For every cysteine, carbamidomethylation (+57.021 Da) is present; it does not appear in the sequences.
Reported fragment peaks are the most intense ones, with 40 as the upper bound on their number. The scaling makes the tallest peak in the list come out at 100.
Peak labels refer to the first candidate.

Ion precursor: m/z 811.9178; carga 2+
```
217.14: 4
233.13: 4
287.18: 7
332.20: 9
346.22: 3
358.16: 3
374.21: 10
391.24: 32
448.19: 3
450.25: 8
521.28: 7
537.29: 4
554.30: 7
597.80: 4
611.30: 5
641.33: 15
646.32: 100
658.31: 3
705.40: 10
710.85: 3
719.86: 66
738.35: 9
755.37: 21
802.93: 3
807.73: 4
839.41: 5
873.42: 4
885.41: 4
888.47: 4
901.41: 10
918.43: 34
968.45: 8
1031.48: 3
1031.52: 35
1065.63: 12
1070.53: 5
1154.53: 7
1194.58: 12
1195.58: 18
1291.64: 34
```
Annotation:
332.20: b3+
374.21: y3-NH3+
391.24: y3+
521.28: int(FPYL)
554.30: y4+
597.80: y9++
641.33: y5+
646.32: y10++
705.40: b6+
710.85: y11-H2O++
719.86: y11++
738.35: y6-NH3+
755.37: y6+
901.41: y7-NH3+
918.43: y7+
1031.52: y8+
1194.58: y9+
1291.64: y10+
Best candidate: IAFPYLYNSYPFK
Conf.: 99%
Mods: none; Calculated monoisotopic mass: 1621.8181 Da; Explained intensity: 77%; Measured neutral mass: 1621.821 Da

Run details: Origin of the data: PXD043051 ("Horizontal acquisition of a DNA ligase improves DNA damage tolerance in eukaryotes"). The origin of the sample is Adineta vaga. Recorded for this sample: material: whole animal soluble protein extract. The proteins underwent trypsin digestion. The spectra were recorded on timsTOF Pro.